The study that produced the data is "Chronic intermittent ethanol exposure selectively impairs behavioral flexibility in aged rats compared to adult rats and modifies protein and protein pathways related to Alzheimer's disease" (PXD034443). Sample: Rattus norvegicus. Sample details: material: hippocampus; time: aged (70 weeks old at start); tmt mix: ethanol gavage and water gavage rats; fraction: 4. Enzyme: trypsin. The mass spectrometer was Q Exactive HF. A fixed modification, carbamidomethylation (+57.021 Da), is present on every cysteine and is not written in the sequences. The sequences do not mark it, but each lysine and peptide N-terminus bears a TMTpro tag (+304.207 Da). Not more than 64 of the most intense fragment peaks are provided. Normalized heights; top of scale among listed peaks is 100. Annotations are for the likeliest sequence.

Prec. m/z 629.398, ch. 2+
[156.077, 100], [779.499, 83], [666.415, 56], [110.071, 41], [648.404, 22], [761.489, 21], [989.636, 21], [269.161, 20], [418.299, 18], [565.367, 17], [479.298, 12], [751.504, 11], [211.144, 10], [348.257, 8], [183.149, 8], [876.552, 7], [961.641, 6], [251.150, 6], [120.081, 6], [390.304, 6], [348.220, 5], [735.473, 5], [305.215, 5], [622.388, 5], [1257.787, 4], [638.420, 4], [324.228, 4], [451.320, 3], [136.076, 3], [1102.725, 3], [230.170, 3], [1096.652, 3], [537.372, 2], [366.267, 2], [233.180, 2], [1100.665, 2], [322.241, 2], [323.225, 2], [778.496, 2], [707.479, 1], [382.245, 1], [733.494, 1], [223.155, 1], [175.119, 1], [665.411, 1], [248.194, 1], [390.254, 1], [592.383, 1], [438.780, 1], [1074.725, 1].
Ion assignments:
- imm. H, 110.071
- imm. F, 120.081
- y1, 156.077
- internal-LP-CO, 183.149
- internal-LP, 211.144
- y2-H2O, 251.150
- y2, 269.161
- tag ion, 305.215
- internal-LPL, 324.228
- y3, 382.245
- a1, 390.304
- b1, 418.299
- y4, 479.298
- a2, 537.372
- b2, 565.367
- y5, 592.383
- a3, 638.420
- b3-H2O, 648.404
- b3, 666.415
- a4, 751.504
- b4-H2O, 761.489
- b4, 779.499
- b5, 876.552
- a6, 961.641
- b6, 989.636
- a7, 1074.725
- b7, 1102.725
- p, 1257.787
Peptide: LFTLPLLH (0.99)
PTMs: only the fixed ones | Molecular formula: C56[13C]7H101N11[15N]2O13 | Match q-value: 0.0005 | Source protein: Leucine rich repeat containing 47 (Lrrc47, F1LT49) | Position in protein: 68-75 | Protein's organism: Rattus norvegicus | Observed mass: 1256.781 Da | Specificity: one end was not made by the enzyme | Residues whose order the peaks leave open: none